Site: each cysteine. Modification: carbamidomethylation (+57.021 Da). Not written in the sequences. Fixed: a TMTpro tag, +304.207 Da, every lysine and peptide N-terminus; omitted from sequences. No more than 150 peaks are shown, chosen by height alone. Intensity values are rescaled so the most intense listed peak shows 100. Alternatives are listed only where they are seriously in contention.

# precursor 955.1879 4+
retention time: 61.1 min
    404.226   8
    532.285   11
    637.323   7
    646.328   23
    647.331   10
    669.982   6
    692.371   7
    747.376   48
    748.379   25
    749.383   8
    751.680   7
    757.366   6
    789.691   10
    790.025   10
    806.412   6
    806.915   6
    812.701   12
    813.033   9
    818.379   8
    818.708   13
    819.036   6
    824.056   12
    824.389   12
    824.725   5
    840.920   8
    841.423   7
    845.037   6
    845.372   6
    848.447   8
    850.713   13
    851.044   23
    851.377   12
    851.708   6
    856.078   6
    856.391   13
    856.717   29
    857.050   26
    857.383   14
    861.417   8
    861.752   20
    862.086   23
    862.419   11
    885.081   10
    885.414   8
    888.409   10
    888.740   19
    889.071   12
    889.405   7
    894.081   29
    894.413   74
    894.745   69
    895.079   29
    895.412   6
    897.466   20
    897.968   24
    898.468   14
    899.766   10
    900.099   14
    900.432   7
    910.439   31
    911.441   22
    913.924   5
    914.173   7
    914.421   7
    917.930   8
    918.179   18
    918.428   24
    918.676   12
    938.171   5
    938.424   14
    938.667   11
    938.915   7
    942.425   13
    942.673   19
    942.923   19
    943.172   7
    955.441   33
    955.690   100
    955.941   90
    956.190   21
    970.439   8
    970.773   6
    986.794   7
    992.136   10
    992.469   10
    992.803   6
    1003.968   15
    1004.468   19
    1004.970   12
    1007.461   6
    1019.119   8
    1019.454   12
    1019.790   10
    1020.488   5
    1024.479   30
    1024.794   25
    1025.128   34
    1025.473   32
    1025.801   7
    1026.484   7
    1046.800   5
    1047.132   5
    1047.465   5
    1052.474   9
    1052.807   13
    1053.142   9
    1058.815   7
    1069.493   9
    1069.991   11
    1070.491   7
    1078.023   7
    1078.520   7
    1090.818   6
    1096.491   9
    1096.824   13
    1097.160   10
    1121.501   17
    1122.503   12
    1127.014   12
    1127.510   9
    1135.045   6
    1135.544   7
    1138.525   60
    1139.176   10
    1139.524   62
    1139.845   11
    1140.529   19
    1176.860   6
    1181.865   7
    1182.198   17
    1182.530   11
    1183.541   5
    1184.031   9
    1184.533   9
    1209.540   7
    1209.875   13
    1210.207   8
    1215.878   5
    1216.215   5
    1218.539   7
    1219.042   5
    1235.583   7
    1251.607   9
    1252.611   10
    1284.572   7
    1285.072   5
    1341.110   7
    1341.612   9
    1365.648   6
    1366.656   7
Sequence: NSNVEEHLRNNS[Phospho]IDMNNSNINNYTNQQTR
Match probability: 0.99
Runners-up: none
Elemental formula: C144[13C]7H243N50[15N]2O60PS; Monoisotopic mass: 3816.7196 Da; Backbone bonds with an ion: 14 of 28; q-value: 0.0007; Stretches of unproven order: N1-E5, E6-R9, S12-D14, N16-S18, Q27-R29
Explained peaks:
404.226: y3
532.285: y4
646.328: y5
647.331: y5 M+1
692.371: b9^2
747.376: y6
748.379: y6 M+1
749.383: y6 M+2
806.412: b11^2
806.915: b11^2 M+1
818.379: b18^3
818.708: b18^3 M+1
819.036: b18^3 M+2
840.920: b12-H3PO4^2
841.423: b12-H3PO4^2 M+1
848.447: b5
856.391: b19^3
894.081: b20^3
894.413: b20^3 M+1
894.745: b20^3 M+2
895.079: b20^3 M+3
897.466: b13-H3PO4^2
897.968: b13-H3PO4^2 M+1
898.468: b13-H3PO4^2 M+2
910.439: y7
911.441: y7 M+1
1003.968: b14^2
1004.468: b14^2 M+1
1004.970: b14^2 M+2
1007.461: y8-NH3
1020.488: b15-H3PO4^2
1024.479: y8
1069.493: b15^2
1069.991: b15^2 M+1
1070.491: b15^2 M+2
1121.501: y9-NH3
1122.503: y9-NH3 M+1
1138.525: y9
1139.524: y9 M+1
1140.529: y9 M+2
1218.539: b18-NH3^2
1219.042: b18-NH3^2 M+1
1251.607: y10
1252.611: y10 M+1
1365.648: y11
1366.656: y11 M+1

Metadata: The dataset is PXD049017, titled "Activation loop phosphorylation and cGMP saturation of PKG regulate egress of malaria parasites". In terms of species, the sample is from Plasmodium falciparum 3D7. Conditions of this sample: strain: 3D7; material: schizonts; treatment: compound 2 for 2 h then washout for 15 min; extract: phosphopeptides (SMOAC TiO2 and Fe-NTA), high pH reversed-phase fraction; tmt mix: PKG-GFP control, pkg T695A and pkg T695E lines (rapamycin treated), 3 biological x 2 technical replicates; fraction: 4. The digesting enzyme was trypsin. Instrument: Orbitrap Eclipse; fragmentation: CID.